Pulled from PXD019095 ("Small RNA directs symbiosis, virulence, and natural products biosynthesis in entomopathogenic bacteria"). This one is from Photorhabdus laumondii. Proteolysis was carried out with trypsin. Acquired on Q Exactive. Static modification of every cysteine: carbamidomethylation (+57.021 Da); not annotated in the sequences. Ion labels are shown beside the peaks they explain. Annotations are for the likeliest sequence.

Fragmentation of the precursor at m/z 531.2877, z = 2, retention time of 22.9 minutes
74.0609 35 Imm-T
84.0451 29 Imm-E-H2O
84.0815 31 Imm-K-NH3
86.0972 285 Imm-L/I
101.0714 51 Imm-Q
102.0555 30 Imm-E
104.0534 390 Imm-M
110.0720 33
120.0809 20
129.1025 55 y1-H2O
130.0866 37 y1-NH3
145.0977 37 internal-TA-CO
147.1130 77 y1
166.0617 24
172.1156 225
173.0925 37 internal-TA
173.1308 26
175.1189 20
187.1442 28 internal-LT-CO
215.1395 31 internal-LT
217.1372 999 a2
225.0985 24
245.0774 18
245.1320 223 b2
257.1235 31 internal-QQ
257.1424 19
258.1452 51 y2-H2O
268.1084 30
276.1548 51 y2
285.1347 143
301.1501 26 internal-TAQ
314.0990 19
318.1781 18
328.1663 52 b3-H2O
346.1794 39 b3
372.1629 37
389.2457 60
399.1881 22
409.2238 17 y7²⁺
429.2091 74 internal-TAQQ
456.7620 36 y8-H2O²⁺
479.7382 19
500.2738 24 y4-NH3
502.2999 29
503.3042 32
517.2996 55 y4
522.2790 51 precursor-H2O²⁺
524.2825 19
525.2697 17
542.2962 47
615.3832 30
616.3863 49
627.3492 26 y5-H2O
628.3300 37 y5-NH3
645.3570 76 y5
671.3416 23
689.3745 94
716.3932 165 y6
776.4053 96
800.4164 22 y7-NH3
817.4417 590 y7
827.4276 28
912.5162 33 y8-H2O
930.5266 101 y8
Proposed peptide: MLTAQQIEK
Assignment confidence: 99%
Not ruled out: n/a
Mods: none
Error: +2.0 ppm
Explained intensity: 76%
Bond coverage: 7 of 8
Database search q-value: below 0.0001
Observed mass: 1060.561 Da